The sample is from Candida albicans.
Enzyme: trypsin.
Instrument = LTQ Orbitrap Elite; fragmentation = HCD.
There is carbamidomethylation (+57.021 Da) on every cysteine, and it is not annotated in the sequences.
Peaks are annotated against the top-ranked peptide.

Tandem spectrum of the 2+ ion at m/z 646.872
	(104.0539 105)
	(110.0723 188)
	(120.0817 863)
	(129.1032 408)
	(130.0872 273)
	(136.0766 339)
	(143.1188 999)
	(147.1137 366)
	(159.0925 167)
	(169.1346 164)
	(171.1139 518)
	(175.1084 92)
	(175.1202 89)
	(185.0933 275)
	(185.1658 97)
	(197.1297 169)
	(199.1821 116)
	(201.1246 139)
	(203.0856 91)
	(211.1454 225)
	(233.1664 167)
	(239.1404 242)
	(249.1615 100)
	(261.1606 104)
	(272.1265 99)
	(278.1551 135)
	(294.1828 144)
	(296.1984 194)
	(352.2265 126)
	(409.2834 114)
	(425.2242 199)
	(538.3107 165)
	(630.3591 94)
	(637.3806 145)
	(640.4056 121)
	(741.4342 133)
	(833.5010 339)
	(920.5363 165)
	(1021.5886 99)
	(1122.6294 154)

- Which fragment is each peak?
  147.1137 y1 | 278.1551 y2 | 425.2242 y3 | 538.3107 y4 | 637.3806 y5 | 833.5010 y7 | 920.5363 y8 | 1021.5886 y9 | 1122.6294 y10 | 171.1139 b2 | 129.1032 y1-H2O | 130.0872 y1-NH3 | 143.1188 a2 | 169.1346 internal PV-CO | 185.0933 internal SP | 197.1297 internal PV | 201.1246 internal VT | 233.1664 internal LF-CO | 261.1606 internal LF | 296.1984 internal PVV | 409.2834 internal PVVL | 104.0539 imm(M) | 120.0817 imm(F)

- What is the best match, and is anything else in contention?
  AVTTSPVVLFMK (firm)

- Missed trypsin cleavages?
  No site was missed.

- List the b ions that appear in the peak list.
  b2.

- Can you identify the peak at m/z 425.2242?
  m/z 425.2242 is assigned as y3, that is, the last 3 residues (FMK), charge 1+.

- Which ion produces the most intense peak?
  m/z 143.1188 corresponds to a2, i.e. the first 2 residues (AV), charge 1+, minus CO.